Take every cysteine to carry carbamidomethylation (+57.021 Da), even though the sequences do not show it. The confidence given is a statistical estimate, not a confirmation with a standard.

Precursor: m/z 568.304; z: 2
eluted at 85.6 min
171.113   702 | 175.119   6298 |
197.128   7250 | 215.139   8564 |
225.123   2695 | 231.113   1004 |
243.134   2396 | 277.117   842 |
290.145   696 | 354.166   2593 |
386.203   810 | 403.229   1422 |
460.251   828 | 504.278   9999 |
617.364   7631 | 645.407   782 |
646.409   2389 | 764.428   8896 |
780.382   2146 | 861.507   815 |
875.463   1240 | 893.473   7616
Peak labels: y1 at 175.119, a2 at 215.139, b2-H2O at 225.123, b2 at 243.134, int. EF at 277.117, y2 at 290.145, b3-H2O at 354.166, y3-NH3 at 386.203, y3 at 403.229, y4 at 504.278, y5 at 617.364, y6 at 764.428, y7-H2O at 875.463, y7 at 893.473
Proposed sequence: ELEFLTLDR [confident, 99%]
Mods: none; Formula: C51H82N12O17; Intensity explained: 79%; Backbone bonds with an ion: 7 of 8; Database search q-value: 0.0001; From protein: argininosuccinate synthase (KK1_011530, A0A151TE43); Precursor neutral mass: 1134.593 Da

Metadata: Biological source: Cajanus cajan. Recorded for this sample: material: leaf. Digestion enzyme: trypsin. Which instrument? Q Exactive HF.